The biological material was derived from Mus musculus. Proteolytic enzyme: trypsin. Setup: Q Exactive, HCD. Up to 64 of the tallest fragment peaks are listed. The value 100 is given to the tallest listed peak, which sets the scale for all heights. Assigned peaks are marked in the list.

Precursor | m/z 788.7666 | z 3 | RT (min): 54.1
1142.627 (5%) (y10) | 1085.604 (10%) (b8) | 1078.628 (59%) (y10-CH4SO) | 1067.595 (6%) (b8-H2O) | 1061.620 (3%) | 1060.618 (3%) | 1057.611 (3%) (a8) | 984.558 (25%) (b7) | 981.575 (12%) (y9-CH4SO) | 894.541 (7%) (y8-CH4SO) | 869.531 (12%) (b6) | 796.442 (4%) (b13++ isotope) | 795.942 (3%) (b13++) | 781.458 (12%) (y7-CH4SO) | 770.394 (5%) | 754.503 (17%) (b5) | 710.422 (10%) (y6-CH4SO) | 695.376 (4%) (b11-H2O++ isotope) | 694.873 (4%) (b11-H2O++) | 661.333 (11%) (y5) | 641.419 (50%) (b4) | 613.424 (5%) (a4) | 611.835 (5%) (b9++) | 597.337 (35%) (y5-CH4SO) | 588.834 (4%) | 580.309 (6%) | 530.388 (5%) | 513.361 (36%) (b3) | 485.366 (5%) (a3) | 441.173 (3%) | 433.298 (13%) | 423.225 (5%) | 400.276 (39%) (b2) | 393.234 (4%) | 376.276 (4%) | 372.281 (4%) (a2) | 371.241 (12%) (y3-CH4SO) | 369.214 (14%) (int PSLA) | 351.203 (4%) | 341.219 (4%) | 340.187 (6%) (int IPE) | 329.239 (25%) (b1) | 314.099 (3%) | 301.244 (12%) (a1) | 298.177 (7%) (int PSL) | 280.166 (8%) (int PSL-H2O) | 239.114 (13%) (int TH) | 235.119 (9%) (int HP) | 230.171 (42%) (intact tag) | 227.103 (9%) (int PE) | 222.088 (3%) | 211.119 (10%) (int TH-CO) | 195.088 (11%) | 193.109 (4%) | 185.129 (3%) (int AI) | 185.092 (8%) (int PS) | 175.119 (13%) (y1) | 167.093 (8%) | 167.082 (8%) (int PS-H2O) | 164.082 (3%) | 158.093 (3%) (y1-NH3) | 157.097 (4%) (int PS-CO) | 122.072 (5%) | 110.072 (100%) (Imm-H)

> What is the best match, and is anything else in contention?
[+229.1629]-VAIQLN[+0.9840]DTHPSLAIPELM[+15.9949]R 85% or [+229.1629]-VAIQLN[+0.9840]DTHPSLAIP[+15.9949]ELMR 10%
The peaks do not settle the modification site.

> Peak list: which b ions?
b1, b2, b3, b4, b5, b6, b7, b8, b9 and b13.

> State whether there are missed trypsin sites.
None present.

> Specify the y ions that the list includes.
y1, y5 and y10.

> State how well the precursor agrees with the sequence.
From the calculated m/z, 788.7647, an error of +2.5 ppm follows.